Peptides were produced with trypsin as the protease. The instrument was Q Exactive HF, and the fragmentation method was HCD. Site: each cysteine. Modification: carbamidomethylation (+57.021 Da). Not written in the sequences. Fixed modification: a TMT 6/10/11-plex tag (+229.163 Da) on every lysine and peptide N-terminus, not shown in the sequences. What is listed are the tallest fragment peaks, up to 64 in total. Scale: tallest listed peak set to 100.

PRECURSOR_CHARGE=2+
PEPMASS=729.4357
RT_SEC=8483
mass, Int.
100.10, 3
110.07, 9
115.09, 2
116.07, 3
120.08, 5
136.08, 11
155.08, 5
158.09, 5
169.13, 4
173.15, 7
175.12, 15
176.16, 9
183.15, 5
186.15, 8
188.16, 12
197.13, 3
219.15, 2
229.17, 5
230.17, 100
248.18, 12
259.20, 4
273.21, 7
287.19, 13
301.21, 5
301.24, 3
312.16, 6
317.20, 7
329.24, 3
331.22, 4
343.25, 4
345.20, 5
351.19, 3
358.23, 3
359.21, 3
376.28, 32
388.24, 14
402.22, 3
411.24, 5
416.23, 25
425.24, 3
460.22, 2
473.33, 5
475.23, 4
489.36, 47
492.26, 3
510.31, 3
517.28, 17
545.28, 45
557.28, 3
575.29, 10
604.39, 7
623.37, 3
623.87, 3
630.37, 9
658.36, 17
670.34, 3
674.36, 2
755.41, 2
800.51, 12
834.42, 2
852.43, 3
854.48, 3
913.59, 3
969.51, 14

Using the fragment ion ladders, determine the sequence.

The precursor at m/z 729.4357, charge 2+, has a neutral mass of 1456.857 Da.

y ions, from the C-terminus, starting at water plus a proton (19.018):
y1 376.28: +357.26 = K(+229.16)
y2 489.36: +113.08 = L/I
y3 604.39: +115.03 = D
y5 800.51: +196.12 = a gap that fits P + V (order open)
y6 913.59: +113.08 = L/I
Last y ion to whole peptide (MH+): 544.27 = a gap that fits E + W, after taking off the terminal +229.16 (order open)

b ladder, starting at 1.007 for a proton, read from the N-terminus:
b1 287.19: +286.18 = G with the terminal +229.16
b2 416.23: +129.04 = E
b3 545.28: +129.05 = E
b4 658.36: +113.08 = L/I
b5 755.41: +97.05 = P
b6 854.48: +99.07 = V
b7 969.51: +115.03 = D
Delta (MH+ - H2O - last b): 470.34 = a gap that fits K(+229.16) + L/I (order open)

Result: GEELPVDLK, 1456.854 Da (calculated). The steps do not tell L from I, so the letters chosen there are not shown by the ladders.

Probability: 99%
Ion assignments: 169.13 [int PV-CO] | 197.13 [int PV] | 230.17 [whole tag] | 259.20 [a1] | 287.19 [b1] | 312.16 [int PVD] | 376.28 [y1] | 388.24 [a2] | 416.23 [b2] | 425.24 [int LPVD] | 489.36 [y2] | 517.28 [a3] | 545.28 [b3] | 604.39 [y3] | 630.37 [a4] | 658.36 [b4] | 755.41 [b5] | 800.51 [y5] | 854.48 [b6] | 913.59 [y6] | 969.51 [b7]